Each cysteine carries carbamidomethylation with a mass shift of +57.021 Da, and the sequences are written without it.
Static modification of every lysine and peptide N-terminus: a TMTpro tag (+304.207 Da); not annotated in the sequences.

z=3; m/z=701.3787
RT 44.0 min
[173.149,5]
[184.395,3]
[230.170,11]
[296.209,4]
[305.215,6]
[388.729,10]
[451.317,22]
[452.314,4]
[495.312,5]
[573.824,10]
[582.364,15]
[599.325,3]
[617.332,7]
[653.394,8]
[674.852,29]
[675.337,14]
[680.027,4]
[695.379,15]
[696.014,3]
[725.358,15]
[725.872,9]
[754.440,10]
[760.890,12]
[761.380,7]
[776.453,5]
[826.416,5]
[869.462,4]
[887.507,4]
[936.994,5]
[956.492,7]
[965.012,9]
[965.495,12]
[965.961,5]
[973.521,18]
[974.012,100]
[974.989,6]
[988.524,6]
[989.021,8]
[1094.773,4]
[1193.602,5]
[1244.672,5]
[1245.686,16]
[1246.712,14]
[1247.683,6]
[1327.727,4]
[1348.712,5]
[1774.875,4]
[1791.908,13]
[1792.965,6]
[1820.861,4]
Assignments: 451.317 [y1]; 582.364 [y2]; 653.394 [y3]; 754.440 [y4]; 869.462 [y5]; 956.492 [y6]; 776.453 [b4]; 388.729 [b4++]; 573.824 [b8++]; 617.332 [b9++]; 1348.712 [b10]; 674.852 [b10++]; 760.890 [b12++]; 826.416 [b13++]; 695.379 [parent-H2O+++]; 305.215 [intact tag]
Ranking:
#1 LRSDAGLESDTAMK (confidence 99%)
Mods: only the fixed ones
Calculated mass: 2101.1334 Da
Mass error: -9.1 ppm
Bond coverage: 7 of 13
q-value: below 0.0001
Protein's organism: Homo sapiens
Measured neutral mass: 2101.114 Da

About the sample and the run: Species listed for the study: Homo sapiens and Bos taurus. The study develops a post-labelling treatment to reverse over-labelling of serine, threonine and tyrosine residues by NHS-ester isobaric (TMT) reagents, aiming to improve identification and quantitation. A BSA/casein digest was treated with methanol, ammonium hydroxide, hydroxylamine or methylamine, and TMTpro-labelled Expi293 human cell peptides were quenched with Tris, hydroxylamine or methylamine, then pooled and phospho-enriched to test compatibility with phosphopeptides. Sample conditions: strain: Expi293; material: cell line tryptic peptides; treatment: Tris quench. Digestion enzyme: trypsin. MS/MS on Orbitrap Ascend, fragmentation by HCD.